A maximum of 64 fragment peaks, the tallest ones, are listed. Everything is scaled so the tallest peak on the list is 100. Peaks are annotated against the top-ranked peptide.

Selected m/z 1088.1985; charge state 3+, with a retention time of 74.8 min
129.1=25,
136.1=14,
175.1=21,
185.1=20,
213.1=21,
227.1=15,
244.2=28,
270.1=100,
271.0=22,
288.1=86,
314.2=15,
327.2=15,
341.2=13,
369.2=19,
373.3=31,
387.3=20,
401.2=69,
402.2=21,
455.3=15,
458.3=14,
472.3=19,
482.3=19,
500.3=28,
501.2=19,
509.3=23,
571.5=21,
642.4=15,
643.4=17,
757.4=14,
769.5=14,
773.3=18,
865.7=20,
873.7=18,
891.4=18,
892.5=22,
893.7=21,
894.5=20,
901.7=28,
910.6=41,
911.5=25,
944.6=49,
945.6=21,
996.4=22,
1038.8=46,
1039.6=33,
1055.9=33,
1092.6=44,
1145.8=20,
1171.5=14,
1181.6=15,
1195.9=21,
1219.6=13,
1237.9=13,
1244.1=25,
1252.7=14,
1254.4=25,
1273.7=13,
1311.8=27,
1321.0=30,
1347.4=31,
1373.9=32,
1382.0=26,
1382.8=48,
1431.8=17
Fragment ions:
| m/z | ion |
|---|---|
| 244.2 | y(2) |
| 509.3 | y(4) |
| 341.2 | y(6)++ |
| 773.3 | y(14)++ |
| 865.7 | y(16)++ |
| 1038.8 | y(19)++ |
| 1145.8 | y(21)++ |
| 1431.8 | y(27)++ |
| 175.1 | b(2) |
| 288.1 | b(3) |
| 401.2 | b(4) |
| 500.3 | b(5) |
| 642.4 | b(7) |
| 757.4 | b(8) |
| 1181.6 | b(23)++ |
| 129.1 | y(1)-H2O |
| 227.1 | y(2)-NH3 |
| 996.4 | y(9)-H2O |
| 270.1 | b(3)-H2O |
| 482.3 | b(5)-H2O |
| 373.3 | a(4) |
| 472.3 | a(5) |
| 136.1 | imm Y |
| 402.2 | b(4) isotope |
Candidate: SSIIVAADESTISW[Oxidation]GPSPTFGELGYGDHKPK
Posterior probability: 0.65
Could also be: SSIIVAADESTISWGP[Oxidation]SPTFGELGYGDHKPK, 0.05; anything else, 0.30
The fragments leave the site open.
Observed mass: 3261.574 Da

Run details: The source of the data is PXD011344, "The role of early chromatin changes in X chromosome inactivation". organism=Mus musculus. The sample: strain: TX1072 female embryonic stem cell line or derived clone; material: embryonic stem cell nuclear extract; extract: anti-FLAG immunoprecipitation, on-bead digest. Proteins were cut into peptides with trypsin. Spectra were acquired by HCD fragmentation; the instrument was Orbitrap Fusion. Low-resolution MS/MS; allow 0.5 m/z on fragment masses.